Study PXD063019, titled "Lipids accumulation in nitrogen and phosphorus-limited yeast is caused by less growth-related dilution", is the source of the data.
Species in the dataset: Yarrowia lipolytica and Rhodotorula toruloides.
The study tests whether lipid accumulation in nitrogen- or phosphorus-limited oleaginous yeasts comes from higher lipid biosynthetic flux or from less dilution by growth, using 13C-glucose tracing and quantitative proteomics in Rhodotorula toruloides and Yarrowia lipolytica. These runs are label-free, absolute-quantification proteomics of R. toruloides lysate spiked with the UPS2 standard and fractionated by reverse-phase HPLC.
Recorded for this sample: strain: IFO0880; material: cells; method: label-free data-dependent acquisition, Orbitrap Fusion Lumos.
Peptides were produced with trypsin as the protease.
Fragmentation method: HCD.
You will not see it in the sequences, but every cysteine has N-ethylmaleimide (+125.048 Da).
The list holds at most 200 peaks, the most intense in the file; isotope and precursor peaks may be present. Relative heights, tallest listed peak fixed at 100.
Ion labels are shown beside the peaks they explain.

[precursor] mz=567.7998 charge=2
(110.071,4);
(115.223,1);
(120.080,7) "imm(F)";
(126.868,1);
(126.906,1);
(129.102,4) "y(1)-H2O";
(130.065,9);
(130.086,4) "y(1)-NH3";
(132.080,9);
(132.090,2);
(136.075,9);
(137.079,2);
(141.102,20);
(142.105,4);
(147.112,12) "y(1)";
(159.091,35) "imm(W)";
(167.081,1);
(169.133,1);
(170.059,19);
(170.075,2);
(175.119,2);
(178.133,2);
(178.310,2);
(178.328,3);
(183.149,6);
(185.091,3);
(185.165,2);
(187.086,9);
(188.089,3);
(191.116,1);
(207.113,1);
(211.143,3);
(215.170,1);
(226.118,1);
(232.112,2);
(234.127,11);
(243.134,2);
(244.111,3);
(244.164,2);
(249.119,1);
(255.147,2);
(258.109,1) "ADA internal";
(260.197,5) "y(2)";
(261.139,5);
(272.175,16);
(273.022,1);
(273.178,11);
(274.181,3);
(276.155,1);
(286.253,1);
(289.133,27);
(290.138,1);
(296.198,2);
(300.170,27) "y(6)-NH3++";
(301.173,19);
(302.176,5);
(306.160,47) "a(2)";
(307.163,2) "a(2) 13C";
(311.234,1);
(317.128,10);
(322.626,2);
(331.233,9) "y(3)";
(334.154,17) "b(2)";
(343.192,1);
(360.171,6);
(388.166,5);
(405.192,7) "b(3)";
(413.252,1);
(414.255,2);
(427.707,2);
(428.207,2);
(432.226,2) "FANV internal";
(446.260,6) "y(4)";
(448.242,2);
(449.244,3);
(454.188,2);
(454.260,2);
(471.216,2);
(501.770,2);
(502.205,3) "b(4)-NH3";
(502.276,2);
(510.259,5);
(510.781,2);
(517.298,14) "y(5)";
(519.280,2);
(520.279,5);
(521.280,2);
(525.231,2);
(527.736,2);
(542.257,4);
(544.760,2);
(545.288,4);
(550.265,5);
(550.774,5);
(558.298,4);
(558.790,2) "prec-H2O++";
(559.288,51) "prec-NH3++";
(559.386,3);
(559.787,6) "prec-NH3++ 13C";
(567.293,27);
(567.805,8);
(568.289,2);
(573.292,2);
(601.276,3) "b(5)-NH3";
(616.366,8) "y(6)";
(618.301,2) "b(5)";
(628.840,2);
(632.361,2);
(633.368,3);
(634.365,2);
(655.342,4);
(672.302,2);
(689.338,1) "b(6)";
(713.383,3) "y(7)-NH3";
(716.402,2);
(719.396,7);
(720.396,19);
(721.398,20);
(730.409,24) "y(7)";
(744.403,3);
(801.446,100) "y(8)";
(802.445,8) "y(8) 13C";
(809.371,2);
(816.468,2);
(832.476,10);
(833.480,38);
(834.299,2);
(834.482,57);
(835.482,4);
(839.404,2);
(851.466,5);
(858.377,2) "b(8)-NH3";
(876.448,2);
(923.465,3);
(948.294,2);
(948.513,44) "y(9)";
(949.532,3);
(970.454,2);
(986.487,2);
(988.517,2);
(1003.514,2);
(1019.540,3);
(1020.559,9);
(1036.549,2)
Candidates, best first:
- WFANVADALK: very strong
PTMs: none | Elemental formula: C54H79N13O14 | Theoretical neutral mass: 1133.5869 Da | Backbone bonds with an ion: 9 of 9 | Termini: one end was not made by the enzyme | Residues whose order the peaks leave open: none